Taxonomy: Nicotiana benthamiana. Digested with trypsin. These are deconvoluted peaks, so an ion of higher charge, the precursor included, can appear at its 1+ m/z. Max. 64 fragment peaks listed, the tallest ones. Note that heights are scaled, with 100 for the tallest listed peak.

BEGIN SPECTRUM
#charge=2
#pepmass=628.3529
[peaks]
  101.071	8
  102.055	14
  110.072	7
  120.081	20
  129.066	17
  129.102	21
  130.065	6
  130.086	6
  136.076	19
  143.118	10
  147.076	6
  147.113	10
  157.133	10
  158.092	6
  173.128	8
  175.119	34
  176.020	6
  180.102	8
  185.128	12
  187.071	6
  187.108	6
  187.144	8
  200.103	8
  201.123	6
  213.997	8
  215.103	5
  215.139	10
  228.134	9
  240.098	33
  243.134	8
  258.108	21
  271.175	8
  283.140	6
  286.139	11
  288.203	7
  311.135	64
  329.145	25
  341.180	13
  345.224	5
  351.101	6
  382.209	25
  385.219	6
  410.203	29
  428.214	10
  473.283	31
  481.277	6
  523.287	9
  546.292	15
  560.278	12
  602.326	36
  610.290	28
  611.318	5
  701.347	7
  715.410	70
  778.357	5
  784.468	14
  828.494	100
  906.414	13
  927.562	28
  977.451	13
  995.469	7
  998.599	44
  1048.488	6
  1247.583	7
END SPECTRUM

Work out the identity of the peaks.
175.119 is y1; 345.224 is y3; 473.283 is y5; 602.326 is y6; 715.410 is y7; 828.494 is y8; 927.562 is y9; 998.599 is y10; 258.108 is b2; 329.145 is b3; 428.214 is b4; 158.092 is y1-NH3; 240.098 is b2-H2O; 311.135 is b3-H2O; 410.203 is b4-H2O; 523.287 is b5-H2O; 102.055 is a1; 129.066 is int. GA; 187.071 is int. EG; 200.103 is int. QA; 215.139 is int. LE-CO; 243.134 is int. LE; 101.071 is immonium Q

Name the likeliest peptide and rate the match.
{"EQAVILEGAAVR": 0.99}

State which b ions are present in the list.
b2, b3 and b4.